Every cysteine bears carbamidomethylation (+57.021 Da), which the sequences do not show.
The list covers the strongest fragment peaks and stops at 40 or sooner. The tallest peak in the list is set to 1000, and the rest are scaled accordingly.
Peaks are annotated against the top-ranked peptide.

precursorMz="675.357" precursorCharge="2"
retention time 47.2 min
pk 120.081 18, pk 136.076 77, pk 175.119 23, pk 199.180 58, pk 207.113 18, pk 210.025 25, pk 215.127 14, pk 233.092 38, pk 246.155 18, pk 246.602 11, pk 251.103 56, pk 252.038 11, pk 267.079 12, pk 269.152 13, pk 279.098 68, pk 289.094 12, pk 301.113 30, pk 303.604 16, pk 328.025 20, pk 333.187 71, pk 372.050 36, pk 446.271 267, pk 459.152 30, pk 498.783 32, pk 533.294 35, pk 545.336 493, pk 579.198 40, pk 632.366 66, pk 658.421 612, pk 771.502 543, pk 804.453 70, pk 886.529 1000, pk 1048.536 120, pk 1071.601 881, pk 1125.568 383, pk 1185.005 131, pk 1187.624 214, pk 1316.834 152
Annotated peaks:
  175.119 y1
  246.155 y2
  333.187 y3
  446.271 y4
  545.336 y5
  658.421 y6
  771.502 y7
  886.529 y8
  1071.601 y10
  279.098 b2
  579.198 b5
  498.783 y9-H2O^2+
  251.103 a2
  301.113 internal DGQ
  136.076 imm(Y)
ID: YDGQDLLVLSAR
Confidence in the match: 0.99
Modifications: none
Chemical formula: C59H96N16O20
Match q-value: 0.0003
Protein: Co-chaperonin GroES (groES, A0AAI8ZK14)
Location: 79-90

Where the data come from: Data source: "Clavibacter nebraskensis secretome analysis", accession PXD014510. Material from Clavibacter nebraskensis NCPPB 2581 was analysed. Sample conditions: material: bacterial secretome; strain: DOAB232 (weakly aggressive); medium: tomato xylem sap (non-host). Proteins were proteolysed with trypsin. The instrument used was Q Exactive.